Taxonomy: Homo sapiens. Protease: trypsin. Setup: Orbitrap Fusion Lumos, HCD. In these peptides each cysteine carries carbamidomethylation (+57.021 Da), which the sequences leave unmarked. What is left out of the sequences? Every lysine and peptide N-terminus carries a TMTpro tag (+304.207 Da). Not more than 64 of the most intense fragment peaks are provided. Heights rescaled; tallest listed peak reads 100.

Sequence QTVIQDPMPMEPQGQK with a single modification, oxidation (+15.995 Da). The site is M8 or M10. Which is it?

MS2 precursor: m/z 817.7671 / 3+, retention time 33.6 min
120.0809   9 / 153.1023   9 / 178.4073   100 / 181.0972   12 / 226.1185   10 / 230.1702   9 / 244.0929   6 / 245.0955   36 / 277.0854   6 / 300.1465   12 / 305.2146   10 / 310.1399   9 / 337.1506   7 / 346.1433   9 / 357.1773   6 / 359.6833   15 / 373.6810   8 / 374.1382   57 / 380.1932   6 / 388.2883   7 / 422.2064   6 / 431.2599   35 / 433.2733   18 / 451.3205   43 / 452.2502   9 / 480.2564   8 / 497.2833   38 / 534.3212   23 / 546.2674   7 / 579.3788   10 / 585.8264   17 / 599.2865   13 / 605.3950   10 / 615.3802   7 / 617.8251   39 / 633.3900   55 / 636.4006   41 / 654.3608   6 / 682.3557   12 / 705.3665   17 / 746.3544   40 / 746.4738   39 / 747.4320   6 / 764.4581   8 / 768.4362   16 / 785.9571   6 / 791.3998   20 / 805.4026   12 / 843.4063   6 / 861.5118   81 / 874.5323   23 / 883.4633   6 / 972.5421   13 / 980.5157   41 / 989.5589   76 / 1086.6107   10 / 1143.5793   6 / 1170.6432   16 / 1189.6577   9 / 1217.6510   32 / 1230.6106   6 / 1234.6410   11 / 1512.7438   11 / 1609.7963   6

Supporting ion data: y8^2+ at 617.8251, b8 at 1217.6510 and y8 at 1234.6410. Fit: M10, not M8. site: M10 | peptide: QTVIQDPMPM[Oxidation]EPQGQK.

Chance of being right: 0.95
Matched peaks: 861.5118 -> y5 | 989.5589 -> b6 | 374.1382 -> PM[Oxidation]E internal | 633.3900 -> b3 | 451.3205 -> y1 | 636.4006 -> y3 | 746.4738 -> b4 | 617.8251 -> y8^2+ | 245.0955 -> PM[Oxidation] internal | 431.2599 -> y5^2+ | 1217.6510 -> b8 | 534.3212 -> b2 | 874.5323 -> b5 | 433.2733 -> b1 | 585.8264 -> y8-CH4SO^2+ | 1170.6432 -> y8-CH4SO | 1234.6410 -> y8 | 579.3788 -> y2 | 605.3950 -> a3 | 226.1185 -> PQ internal | 1086.6107 -> b7 | 305.2146 -> tag ion | 1189.6577 -> a8 | 764.4581 -> y4 | 615.3802 -> b3-H2O | 244.0929 -> QD internal | 357.1773 -> IQD internal | 277.0854 -> M[Oxidation]E internal | 747.4320 -> y4-NH3